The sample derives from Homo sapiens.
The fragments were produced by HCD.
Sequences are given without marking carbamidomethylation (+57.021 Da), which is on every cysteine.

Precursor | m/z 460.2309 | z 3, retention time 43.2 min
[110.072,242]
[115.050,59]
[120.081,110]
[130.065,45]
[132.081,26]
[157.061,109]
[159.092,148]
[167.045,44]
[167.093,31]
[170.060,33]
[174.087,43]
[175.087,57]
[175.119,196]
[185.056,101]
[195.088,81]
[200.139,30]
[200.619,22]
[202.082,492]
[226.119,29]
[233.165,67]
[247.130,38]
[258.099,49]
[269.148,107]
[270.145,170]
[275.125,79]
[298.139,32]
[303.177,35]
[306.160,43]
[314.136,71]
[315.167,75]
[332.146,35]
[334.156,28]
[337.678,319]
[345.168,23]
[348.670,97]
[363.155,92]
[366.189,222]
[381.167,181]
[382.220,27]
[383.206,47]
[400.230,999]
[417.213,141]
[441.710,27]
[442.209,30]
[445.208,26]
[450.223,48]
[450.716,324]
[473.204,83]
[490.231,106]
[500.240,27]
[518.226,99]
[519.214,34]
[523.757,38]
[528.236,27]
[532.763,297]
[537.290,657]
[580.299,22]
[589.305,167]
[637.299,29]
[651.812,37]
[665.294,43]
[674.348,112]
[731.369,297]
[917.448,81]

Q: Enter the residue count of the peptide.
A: 11 amino acid residues.

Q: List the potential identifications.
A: SNLFWGHHPQR 0.99

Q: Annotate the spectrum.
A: immonium H at 110.07, immonium F at 120.08, immonium W at 159.09, int(GH-CO) at 167.09, a2 at 174.09, y1 at 175.12, b2-NH3 at 185.06, int(GH) at 195.09, y3^2+ at 200.62, b2 at 202.08, int(PQ) at 226.12, int(HH-CO) at 247.13, y4^2+ at 269.15, int(HH) at 275.13, b3-NH3 at 298.14, y2 at 303.18, int(FW-CO) at 306.16, b3 at 315.17, int(GHH) at 332.15, int(FW) at 334.16, y5^2+ at 337.68, y6^2+ at 366.19, int(WGH) at 381.17, y3-H2O at 382.22, y3-NH3 at 383.21, y3 at 400.23, b4-NH3 at 445.21, y7-NH3^2+ at 450.72, b8^2+ at 490.23, int(HHPQ) at 500.24, int(WGHH) at 518.23, int(FWGH) at 528.24, y8^2+ at 532.76, y4 at 537.29, y9^2+ at 589.31, y5 at 674.35, y6 at 731.37, y7 at 917.45

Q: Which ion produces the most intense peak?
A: m/z 400.230, ion y3, the last 3 residues (PQR), charge 1+.

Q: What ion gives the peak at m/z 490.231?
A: Identity of m/z 490.231: b8^2+ - the first 8 residues (SNLFWGHH), charge 2+.

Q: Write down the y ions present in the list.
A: y1, y2, y3, y4, y5, y6, y7, y8 and y9.

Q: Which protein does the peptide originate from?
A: Insulin-like peptide INSL6 (INSL6, Q9Y581), residues 159 to 169.